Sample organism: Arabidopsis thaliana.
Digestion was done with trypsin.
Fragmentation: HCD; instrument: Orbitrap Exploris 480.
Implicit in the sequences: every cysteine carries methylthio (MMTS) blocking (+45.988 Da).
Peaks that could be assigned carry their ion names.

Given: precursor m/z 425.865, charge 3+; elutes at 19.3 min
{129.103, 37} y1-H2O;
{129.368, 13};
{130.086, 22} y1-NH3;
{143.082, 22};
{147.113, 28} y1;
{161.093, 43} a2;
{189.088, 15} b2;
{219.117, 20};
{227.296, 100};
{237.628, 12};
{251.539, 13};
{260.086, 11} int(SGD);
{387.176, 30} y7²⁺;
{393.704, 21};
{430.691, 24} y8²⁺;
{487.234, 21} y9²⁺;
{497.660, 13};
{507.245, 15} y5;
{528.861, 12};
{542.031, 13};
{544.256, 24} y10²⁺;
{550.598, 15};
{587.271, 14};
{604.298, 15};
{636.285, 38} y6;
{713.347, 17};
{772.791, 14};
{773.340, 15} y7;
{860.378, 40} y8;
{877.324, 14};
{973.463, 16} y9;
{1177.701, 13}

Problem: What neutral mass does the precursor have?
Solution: 1274.573 Da, obtained as 3 × (m/z − 1.00728).

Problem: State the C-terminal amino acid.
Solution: It is lysine (K).

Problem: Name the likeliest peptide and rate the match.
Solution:
1. TSNLSHETSGDK, probability 0.99

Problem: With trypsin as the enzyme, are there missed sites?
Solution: Zero.